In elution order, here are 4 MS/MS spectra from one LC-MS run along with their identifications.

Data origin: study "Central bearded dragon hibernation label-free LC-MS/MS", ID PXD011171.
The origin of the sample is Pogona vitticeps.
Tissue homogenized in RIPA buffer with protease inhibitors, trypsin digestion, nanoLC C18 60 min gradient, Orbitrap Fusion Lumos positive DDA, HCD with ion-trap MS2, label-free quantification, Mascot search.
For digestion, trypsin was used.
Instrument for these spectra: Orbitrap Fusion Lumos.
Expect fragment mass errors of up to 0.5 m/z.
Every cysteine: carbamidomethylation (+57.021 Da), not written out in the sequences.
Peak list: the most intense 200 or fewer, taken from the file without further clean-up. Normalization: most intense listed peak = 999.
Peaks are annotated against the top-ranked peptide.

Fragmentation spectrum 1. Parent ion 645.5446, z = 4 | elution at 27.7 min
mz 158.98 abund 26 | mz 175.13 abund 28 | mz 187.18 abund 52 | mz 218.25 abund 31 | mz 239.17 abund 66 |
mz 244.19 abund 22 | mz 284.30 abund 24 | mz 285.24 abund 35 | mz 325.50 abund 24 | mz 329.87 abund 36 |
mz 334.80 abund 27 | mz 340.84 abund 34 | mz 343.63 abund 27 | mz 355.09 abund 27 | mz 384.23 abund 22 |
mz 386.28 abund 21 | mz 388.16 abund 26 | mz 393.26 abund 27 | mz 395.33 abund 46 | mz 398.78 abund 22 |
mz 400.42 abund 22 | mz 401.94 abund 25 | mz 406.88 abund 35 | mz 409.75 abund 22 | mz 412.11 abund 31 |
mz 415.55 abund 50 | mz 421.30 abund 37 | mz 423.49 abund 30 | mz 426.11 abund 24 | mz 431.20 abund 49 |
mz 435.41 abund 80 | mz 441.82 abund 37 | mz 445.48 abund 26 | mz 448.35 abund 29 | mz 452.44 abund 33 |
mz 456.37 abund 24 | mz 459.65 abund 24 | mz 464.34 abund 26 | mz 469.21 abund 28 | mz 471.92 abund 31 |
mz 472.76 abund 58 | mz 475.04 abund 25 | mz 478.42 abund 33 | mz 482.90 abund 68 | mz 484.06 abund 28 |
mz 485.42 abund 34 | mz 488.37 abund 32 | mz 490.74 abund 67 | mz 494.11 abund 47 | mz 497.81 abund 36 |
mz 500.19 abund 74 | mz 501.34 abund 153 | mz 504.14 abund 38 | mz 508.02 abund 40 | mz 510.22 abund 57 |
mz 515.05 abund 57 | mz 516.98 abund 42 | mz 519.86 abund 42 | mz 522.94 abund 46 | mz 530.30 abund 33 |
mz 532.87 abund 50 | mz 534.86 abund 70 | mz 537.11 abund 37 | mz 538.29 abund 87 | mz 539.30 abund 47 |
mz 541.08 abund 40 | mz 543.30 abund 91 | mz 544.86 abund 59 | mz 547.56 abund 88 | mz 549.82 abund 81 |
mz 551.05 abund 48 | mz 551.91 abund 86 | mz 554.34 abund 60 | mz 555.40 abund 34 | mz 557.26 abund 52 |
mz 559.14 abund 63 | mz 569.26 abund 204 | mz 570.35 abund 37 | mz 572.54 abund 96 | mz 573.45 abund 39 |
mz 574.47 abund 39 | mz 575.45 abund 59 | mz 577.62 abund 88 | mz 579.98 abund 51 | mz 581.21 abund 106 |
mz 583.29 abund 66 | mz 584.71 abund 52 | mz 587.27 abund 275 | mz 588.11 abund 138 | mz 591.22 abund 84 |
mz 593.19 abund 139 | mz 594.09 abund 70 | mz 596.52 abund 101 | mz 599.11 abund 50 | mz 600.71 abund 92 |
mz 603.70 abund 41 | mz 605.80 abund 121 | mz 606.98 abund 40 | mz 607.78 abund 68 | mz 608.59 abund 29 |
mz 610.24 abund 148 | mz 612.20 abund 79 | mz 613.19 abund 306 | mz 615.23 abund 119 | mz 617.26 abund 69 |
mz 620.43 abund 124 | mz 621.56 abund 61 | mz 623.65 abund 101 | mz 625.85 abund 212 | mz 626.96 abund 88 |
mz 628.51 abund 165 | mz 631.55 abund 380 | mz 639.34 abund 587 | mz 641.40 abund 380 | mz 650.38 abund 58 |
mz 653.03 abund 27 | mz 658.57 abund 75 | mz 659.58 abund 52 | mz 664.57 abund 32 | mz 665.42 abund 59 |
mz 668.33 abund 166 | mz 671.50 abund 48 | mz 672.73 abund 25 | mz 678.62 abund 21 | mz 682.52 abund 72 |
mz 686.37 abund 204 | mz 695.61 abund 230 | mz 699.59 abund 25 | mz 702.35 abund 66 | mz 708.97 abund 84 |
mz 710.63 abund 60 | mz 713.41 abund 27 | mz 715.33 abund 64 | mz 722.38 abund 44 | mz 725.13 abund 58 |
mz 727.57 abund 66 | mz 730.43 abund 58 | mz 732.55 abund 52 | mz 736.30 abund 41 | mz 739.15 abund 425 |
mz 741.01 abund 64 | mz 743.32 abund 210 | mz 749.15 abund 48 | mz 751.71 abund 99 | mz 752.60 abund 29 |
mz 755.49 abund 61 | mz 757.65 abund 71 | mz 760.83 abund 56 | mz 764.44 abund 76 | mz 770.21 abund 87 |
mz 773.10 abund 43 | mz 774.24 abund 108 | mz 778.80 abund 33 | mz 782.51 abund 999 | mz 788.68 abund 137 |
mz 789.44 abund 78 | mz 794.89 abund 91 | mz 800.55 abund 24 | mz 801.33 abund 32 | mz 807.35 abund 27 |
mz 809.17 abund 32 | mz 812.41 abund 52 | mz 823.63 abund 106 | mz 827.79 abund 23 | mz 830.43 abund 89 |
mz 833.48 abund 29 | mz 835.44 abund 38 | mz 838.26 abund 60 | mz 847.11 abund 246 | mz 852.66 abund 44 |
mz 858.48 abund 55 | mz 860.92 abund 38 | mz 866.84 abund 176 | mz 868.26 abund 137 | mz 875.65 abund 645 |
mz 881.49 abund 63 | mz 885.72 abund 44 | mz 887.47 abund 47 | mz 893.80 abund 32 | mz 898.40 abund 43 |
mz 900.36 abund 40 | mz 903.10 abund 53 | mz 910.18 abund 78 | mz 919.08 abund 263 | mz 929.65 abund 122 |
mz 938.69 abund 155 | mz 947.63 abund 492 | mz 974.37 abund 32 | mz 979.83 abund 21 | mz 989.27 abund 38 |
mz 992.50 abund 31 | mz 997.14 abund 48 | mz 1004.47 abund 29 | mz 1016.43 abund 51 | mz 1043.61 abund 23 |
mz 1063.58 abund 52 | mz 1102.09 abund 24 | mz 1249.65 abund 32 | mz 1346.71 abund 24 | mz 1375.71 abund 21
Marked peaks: y2 (218.25), y5 (501.34), y6 (615.23), y7 (702.35), y10 (1004.47), y12 2+ (631.55), y13 2+ (695.61), y14 2+ (739.15), y15 2+ (782.51), y16 2+ (847.11), y17 2+ (875.65), y18 2+ (919.08), y18 3+ (613.19), y19 2+ (947.63), b2 (239.17), b5 (500.19), b6 (587.27), b7 (686.37), b8 (743.32), b9 (830.43), b11 (1016.43), b16 2+ (788.68), b6-H2O (569.26), b7-H2O (668.33), precursor-H2O 4+ (641.40), b6-H2O iso1 (570.35), b6 iso1 (588.11)
Potential peptides:
1) THSSSSVGSGESSQTRSQSSNPGEAK (prob. 0.99)
Modifications: none

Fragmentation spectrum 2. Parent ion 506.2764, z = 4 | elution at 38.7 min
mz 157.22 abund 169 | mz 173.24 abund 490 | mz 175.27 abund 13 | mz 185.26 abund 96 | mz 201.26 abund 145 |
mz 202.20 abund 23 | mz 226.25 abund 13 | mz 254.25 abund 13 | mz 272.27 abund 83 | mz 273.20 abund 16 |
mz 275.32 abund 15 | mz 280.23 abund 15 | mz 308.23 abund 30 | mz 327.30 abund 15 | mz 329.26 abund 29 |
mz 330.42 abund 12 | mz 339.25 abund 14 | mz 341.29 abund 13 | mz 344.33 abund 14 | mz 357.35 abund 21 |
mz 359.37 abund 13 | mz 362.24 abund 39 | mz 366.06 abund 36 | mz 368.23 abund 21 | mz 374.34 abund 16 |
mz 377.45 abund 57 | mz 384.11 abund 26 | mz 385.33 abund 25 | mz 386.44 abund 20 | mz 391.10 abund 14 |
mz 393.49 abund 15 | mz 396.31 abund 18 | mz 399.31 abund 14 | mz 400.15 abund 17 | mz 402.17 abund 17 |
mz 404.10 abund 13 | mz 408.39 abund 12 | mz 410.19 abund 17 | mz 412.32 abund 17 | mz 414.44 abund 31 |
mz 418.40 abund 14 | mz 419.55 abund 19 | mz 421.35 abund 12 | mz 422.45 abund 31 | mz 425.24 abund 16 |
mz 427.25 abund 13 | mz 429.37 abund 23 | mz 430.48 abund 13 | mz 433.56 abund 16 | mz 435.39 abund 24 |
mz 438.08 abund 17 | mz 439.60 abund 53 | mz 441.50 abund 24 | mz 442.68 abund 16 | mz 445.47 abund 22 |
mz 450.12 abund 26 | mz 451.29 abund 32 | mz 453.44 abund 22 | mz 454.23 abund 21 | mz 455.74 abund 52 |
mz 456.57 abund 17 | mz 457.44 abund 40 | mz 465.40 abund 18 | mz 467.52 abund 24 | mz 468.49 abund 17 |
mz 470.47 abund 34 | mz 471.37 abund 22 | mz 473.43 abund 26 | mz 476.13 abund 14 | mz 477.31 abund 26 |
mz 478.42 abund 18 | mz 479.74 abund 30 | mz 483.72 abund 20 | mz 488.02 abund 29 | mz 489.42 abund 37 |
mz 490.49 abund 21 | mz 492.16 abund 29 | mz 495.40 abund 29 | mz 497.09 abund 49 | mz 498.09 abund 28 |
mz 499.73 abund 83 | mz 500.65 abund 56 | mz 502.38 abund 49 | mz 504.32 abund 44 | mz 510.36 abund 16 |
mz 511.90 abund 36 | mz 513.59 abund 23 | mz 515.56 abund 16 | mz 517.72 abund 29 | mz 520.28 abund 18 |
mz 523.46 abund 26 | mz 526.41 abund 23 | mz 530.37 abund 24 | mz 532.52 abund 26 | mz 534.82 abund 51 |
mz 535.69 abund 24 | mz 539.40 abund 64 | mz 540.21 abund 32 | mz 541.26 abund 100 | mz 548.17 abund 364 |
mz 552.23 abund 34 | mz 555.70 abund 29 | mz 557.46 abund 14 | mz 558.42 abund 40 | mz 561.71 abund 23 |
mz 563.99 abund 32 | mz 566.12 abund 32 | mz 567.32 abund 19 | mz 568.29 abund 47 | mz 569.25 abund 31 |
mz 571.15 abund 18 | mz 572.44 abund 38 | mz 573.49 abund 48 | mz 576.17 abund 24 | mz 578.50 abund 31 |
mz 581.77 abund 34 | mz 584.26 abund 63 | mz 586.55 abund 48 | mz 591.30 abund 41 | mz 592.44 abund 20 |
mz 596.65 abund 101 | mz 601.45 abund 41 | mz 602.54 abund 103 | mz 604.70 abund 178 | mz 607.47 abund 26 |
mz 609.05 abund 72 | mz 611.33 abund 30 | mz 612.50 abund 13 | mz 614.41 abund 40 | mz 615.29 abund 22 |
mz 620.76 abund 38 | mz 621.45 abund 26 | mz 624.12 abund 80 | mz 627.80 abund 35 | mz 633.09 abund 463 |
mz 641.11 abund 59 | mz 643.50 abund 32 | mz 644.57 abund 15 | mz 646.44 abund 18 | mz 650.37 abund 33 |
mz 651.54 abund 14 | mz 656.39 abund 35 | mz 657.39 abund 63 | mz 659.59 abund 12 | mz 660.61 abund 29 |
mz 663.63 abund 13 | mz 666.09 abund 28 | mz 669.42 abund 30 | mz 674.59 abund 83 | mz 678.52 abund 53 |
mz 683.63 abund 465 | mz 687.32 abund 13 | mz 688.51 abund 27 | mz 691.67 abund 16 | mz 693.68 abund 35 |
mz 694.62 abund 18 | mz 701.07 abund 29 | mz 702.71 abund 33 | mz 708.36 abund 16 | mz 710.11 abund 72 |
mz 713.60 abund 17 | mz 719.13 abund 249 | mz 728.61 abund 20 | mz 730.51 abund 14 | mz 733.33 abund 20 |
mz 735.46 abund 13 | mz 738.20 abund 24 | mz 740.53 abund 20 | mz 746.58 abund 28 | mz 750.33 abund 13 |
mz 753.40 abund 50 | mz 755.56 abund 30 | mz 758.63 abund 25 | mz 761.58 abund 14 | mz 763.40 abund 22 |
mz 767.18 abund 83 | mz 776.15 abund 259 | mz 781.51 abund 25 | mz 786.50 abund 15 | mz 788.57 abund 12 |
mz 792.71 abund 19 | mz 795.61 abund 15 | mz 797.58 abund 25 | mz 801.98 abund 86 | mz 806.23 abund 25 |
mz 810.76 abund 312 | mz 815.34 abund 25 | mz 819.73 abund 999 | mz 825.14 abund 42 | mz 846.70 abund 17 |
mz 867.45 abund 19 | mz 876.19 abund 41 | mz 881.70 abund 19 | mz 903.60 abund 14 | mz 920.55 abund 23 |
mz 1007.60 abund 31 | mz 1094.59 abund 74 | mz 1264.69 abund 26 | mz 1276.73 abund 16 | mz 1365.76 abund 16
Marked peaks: y3 (362.24), y6 (678.52), y8 (920.55), y9 (1007.60), y10 (1094.59), y10 2+ (548.17), y11 2+ (604.70), y12 (1264.69), y12 2+ (633.09), y13 2+ (683.63), y14 2+ (719.13), y15 2+ (776.15), y16 2+ (819.73), b2 (201.26), b3 (272.27), b6 (586.55), b7 (657.39), y12-H2O 2+ (624.12), y13-H2O 2+ (674.59), y16-H2O 2+ (810.76), a2 (173.24), b16 2+ or y15-H2O 2+ (767.18)
Potential peptides:
1) SIALSNATGLSSNKTSKSQK (prob. 0.99)
Modifications: none

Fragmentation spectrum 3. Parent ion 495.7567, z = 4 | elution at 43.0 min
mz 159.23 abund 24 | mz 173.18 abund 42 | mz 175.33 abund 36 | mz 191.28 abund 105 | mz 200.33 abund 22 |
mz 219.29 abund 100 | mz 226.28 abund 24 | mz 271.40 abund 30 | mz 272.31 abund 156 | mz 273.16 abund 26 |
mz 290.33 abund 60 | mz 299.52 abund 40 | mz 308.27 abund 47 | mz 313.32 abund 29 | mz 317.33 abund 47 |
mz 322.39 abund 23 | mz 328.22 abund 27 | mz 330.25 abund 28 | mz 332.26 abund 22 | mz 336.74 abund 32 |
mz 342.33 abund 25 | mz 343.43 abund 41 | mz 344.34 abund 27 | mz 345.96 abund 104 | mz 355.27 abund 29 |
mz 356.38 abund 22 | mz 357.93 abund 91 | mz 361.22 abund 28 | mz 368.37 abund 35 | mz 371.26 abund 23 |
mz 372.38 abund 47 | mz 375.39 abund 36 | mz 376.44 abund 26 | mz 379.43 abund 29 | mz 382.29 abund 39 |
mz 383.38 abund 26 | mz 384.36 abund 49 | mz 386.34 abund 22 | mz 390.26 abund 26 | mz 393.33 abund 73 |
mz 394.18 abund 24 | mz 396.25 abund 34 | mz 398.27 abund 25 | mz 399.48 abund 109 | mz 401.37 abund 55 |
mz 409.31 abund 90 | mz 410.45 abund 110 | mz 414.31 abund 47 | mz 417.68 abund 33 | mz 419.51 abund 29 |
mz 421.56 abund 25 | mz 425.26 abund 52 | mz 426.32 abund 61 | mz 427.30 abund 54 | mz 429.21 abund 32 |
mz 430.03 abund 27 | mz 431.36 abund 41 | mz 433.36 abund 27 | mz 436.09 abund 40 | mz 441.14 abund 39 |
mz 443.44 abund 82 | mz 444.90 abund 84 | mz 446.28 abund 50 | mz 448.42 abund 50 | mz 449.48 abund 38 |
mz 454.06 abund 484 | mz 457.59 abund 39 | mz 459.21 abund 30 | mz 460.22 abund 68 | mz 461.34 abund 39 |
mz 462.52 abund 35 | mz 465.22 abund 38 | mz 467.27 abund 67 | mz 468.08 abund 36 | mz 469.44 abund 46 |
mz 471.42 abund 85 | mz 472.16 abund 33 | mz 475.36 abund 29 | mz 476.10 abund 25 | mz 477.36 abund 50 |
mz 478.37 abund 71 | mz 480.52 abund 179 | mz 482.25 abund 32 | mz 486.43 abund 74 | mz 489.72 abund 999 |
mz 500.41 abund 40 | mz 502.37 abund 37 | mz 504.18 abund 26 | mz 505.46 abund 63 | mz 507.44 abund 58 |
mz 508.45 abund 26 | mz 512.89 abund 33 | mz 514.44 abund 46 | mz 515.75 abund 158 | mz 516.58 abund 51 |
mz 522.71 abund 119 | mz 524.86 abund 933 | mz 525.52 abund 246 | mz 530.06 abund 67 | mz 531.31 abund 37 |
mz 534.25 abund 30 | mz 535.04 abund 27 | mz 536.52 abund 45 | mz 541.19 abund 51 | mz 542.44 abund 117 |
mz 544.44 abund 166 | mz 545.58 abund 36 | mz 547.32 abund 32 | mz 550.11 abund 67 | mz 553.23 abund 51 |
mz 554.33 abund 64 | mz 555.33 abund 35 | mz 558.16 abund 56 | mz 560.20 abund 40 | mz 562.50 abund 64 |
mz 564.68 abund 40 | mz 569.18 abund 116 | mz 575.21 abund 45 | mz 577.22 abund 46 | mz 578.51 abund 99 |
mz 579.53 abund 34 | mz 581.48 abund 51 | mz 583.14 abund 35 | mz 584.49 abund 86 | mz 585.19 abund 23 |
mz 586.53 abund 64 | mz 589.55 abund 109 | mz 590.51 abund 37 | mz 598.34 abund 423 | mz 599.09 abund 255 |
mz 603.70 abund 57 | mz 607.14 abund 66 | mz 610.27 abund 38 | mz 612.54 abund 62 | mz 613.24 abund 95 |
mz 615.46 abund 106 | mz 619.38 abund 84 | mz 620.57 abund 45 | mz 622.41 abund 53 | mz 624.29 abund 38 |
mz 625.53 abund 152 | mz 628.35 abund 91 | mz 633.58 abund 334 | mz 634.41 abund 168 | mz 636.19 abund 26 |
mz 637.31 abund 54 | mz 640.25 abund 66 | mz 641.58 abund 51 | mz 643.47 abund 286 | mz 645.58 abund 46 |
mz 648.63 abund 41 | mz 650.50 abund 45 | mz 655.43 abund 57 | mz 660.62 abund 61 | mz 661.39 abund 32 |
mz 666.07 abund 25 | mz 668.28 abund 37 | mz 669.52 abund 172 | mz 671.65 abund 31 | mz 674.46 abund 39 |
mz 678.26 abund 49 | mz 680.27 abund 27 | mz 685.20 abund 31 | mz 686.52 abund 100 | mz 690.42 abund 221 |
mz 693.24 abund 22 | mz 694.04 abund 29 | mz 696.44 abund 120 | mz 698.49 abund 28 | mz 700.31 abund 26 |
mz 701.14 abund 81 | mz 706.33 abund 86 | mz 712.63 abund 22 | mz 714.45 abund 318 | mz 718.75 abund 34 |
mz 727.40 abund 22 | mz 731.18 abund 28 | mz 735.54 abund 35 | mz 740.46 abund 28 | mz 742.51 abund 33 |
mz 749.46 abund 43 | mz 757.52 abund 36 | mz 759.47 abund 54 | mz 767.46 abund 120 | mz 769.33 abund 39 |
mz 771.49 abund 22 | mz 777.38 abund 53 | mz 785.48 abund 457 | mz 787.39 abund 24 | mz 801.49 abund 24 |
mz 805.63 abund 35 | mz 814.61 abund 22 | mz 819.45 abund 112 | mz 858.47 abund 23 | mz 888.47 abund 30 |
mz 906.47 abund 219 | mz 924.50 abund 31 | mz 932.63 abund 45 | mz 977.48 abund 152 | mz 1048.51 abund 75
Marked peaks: y2 (272.31), y3 (409.31), y6 (690.42), y6 2+ (345.96), y7 (819.45), y7 2+ (410.45), y8 (906.47), y8 2+ (454.06), y9 (977.48), y10 (1048.51), y10 2+ (524.86), y11 2+ (598.34), y11 3+ (399.48), y13 2+ (669.52), b2 (173.18), b4 (372.38), b5 (443.44), b6 (544.44), b7 (643.47), b8 (714.45), b8 2+ (357.93), b9 (785.48), b10 (932.63), b8-H2O (696.44), b9-H2O (767.46), a8 (686.52), y9 2+ or b16-H2O 3+ (489.72), a7 or y5-H2O (615.46), y5 or y12 2+ (633.58), b6 iso1 (545.58)
Potential peptides:
1) ATAKATVAAFAASEGHSHPR (prob. 0.99)
Modifications: none

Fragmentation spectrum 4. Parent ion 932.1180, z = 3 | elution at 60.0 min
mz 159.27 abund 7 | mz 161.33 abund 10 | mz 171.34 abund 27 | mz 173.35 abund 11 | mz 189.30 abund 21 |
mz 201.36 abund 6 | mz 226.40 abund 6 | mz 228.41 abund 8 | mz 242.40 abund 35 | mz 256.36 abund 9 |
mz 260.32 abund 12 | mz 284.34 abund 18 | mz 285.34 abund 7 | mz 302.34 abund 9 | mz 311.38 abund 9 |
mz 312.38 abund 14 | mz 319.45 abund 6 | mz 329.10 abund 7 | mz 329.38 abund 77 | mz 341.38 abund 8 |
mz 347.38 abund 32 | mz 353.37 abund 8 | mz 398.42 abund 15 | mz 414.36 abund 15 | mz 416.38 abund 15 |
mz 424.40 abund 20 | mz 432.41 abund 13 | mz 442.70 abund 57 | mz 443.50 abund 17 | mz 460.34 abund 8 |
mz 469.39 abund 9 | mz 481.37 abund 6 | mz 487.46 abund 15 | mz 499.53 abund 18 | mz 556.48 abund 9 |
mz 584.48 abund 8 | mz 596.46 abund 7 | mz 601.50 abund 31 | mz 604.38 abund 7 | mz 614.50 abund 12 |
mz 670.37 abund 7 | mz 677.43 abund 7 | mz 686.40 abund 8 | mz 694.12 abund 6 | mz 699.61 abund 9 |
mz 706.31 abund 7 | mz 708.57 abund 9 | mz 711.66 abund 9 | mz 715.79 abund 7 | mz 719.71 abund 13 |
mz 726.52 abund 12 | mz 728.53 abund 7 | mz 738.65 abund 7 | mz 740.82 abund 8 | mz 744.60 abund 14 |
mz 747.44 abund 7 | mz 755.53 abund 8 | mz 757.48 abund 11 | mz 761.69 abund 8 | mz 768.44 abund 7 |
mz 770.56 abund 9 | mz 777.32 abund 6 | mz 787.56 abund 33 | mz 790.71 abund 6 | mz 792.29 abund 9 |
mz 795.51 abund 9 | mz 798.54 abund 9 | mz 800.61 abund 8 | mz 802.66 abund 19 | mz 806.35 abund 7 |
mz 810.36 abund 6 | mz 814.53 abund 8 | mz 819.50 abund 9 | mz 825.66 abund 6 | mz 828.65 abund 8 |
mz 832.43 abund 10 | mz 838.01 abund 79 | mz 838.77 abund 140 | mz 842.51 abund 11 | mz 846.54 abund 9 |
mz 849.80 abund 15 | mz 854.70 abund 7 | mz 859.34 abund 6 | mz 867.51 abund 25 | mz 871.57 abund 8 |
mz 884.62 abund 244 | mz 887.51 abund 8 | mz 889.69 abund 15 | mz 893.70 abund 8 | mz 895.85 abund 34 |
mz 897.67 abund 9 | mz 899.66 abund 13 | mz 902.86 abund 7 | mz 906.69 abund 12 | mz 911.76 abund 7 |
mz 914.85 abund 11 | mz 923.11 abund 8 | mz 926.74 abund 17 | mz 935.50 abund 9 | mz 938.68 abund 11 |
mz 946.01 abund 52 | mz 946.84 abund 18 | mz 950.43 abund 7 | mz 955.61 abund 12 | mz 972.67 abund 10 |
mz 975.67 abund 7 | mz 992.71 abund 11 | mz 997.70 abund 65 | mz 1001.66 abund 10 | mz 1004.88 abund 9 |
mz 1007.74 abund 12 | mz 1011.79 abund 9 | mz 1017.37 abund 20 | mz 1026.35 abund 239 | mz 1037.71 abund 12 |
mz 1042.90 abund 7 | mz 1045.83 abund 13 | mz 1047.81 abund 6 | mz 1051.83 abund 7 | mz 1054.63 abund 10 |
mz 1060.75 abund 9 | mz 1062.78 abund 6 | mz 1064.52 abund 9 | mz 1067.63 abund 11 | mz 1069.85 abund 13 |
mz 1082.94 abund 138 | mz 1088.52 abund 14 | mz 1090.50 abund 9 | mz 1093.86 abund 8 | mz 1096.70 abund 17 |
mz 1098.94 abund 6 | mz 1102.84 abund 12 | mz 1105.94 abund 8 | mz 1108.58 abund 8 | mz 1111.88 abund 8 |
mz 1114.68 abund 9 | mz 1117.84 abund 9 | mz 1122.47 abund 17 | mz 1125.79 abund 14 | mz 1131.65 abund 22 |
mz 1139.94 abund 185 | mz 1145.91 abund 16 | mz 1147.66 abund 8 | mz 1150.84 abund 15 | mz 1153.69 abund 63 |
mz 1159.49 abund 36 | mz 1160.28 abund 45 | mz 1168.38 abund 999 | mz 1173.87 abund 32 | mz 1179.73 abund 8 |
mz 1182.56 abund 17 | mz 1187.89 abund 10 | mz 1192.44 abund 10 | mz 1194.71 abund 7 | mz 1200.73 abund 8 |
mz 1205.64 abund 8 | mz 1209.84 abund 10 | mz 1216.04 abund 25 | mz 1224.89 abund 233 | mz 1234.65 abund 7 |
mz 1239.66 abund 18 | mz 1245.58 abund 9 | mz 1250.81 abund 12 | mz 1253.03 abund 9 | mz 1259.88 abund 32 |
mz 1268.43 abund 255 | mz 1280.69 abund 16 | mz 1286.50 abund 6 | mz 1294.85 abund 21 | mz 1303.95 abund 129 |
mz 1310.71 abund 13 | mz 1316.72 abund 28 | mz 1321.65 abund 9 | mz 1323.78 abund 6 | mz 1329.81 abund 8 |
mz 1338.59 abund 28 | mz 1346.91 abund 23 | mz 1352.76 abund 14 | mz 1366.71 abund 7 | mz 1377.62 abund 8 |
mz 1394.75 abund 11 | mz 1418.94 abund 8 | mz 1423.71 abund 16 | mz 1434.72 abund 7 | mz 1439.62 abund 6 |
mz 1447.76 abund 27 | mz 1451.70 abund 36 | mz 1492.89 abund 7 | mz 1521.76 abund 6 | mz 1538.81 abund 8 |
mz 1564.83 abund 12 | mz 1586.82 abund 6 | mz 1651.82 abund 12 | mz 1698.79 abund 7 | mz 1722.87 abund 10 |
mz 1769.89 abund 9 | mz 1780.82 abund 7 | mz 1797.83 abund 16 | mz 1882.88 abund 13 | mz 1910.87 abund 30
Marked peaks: y3 (329.38), y6 (601.50), y7 (787.56), y8 (884.62), y9 (997.70), y11 (1153.69), y12 (1316.72), y13 (1447.76), y15 2+ (838.01), y16 2+ (895.85), y17 2+ (946.01), y18 2+ (1026.35), y19 2+ (1082.94), y20 2+ (1139.94), y21 2+ (1168.38), y23 2+ (1268.43), y24 2+ (1303.95), b2 (189.30), b4 (347.38), y8-NH3 (867.51), y18-H2O 2+ (1017.37), y24-H2O 2+ (1294.85), b2-H2O (171.34), b3-H2O (242.40), y22 2+ or b23-H2O 2+ (1224.89)
Potential peptides:
1) TSASIGNLCTDARMYGVLPWNASPGR (prob. 0.99)
Modifications: only the fixed ones